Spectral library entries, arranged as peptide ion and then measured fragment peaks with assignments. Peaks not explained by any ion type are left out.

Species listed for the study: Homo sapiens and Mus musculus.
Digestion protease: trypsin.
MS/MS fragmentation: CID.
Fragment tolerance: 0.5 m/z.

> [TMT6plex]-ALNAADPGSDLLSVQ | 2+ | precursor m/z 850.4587
333.29 3 y3
414.47 3 b2
670.35 9 b5
768.43 100 b6-NH3
769.29 13 b6-NH3 13C
785.46 31 b6
786.55 5 b6 13C
841.56 6 precursor-H2O++
915.38 17 y9
916.46 3 y9 13C
1030.53 3 y10
1367.86 13 b12
1368.77 2 b12 13C
1436.82 4 b13-H2O
Reliability: confident

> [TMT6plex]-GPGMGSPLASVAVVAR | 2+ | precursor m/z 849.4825
287.23 24 b1
572.27 50 b4
698.25 32 b6-H2O
701.37 28 y7
716.18 78 b6
717.03 28 b6 13C
772.30 36 y8
840.35 100 precursor-H2O++
982.44 90 y10
983.27 27 y10 13C
1069.70 39 y11
1126.65 83 y12
1353.81 27 b13
1412.02 80 y15
Reliability: fairly confident